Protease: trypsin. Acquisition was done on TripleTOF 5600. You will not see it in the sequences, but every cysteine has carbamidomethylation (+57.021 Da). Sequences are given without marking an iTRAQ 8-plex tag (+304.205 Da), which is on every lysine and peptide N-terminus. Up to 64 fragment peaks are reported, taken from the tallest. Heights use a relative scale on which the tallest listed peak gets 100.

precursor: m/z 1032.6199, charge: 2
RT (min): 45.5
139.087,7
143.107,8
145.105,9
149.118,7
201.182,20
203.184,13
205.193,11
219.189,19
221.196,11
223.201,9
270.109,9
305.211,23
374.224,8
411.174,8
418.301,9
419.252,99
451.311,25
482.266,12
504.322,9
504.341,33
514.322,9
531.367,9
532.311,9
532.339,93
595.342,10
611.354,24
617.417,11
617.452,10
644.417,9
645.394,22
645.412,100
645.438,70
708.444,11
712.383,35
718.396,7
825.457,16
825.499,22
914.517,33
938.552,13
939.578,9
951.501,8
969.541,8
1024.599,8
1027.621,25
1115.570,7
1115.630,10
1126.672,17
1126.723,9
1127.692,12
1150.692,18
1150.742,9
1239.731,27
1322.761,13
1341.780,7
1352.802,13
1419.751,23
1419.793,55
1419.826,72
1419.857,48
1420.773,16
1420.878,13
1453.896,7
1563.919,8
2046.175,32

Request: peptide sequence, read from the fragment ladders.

The 2+ precursor ion, m/z 1032.6199, has neutral mass 2063.225 Da.

The y series goes from the C-terminus, and its starting value is water plus a proton (19.018):
y1 451.311: +432.293 = K(+304.21)
y2 611.354: +160.043 = C(+57.02)
y3 712.383: +101.029 = T
y5 938.552: +226.169 = a gap consistent with L/I + L/I
y ion 1322.761: +384.209 = a gap (residues unknown)
y ion 1419.826: +97.065 = P
From the final y ion to the full peptide (MH+): 644.41 = a gap (residues unknown)

The b series is read from the N-terminus and starts from a proton (1.007):
b1 419.252: +418.245 = N with the terminal +304.21
b2 532.339: +113.087 = L/I
b3 645.412: +113.073 = L/I
b ion 914.517: +269.105 = a gap (residues unknown)
b ion 1126.672: +212.155 = perhaps L/I + V (order unknown)
b ion 1453.896: +327.224 = a gap (residues unknown)
(MH+ - H2O) less the final b ion: 592.33 = perhaps C(+57.02) + K(+304.21) (order unknown)

Across the two ladders, b 914.517 to the complement of y 1322.761: 172.04 = perhaps D + G (order unknown)

Result: NLLP[172.04][212.155][226.169]TCK, incomplete where a mass is shown. I and L are not distinguished.

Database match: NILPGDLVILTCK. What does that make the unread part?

172.04 Da is GD, whose residues add up to 172.048.
212.155 Da is LV, whose residues add up to 212.152.
226.169 Da is IL, whose residues add up to 226.168.
The whole peptide comes to 2063.227 Da, against 2063.225 measured.

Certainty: secure
Fragment ions: y1+ at 451.311, y2+ at 611.354, y3+ at 712.383, y5+ at 938.552, y9+ at 1322.761, y10+ at 1419.826, b1+ at 419.252, b2+ at 532.339, b3+ at 645.412, b6+ at 914.517, b7+ at 1027.621, b8+ at 1126.672, b11+ at 1453.896, b2-H2O+ at 514.322, a2+ at 504.341, a3+ at 617.417, internal PGD at 270.109, internal PGDLVI at 595.342, intact tag at 305.211